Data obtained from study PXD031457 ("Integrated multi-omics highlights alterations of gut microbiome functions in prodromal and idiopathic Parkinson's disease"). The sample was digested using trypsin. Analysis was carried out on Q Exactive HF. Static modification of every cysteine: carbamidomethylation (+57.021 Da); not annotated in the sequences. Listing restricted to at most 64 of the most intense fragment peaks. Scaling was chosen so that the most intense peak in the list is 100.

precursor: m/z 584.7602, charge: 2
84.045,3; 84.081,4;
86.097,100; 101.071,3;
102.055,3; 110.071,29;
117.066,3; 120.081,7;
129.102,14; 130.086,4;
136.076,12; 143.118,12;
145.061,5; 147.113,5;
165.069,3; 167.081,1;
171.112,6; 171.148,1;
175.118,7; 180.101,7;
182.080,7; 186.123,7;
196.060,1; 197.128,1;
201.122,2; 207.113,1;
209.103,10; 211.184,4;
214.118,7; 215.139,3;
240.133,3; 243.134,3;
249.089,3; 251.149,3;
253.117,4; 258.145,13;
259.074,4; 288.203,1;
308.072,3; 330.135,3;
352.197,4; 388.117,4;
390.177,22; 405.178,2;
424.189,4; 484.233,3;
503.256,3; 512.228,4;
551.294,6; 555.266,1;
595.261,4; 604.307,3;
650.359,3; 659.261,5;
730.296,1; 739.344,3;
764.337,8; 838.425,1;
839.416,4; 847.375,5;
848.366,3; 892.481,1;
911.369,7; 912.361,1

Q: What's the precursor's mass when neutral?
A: It comes to 1167.506 Da, via (m/z − 1.00728) × 2.

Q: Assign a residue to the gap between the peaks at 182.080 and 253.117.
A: Delta = 71.037; match: alanine (A) (residue mass 71.037).

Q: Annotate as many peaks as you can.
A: y1 +Y (182.080); y2 +A (253.117); y3 +H (390.177); y4 +I (503.256); y5 +T (604.307); y6 +C (764.337); y7 +M(+15.99) (911.369); b2 +SG (145.061); b3 +I (258.145); b4 +M(+15.99) (405.178); y7-CH4SO (847.375); b3-H2O (240.133); a2 (117.066); internal GI-CO (143.118); internal GI (171.112); internal TI-H2O (197.128); internal HA (209.103); internal TI (215.139); internal IH (251.149); internal M(+15.99)C (308.072); internal TIH (352.197); internal CTIH (512.228); imm(L/I) (86.097); imm(H) (110.071); imm(Y) (136.076); y7-CH4SO 13C (848.366); y7 13C (912.361)

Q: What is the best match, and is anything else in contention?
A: SGIM(+15.99)CTIHAY (confident, 99%)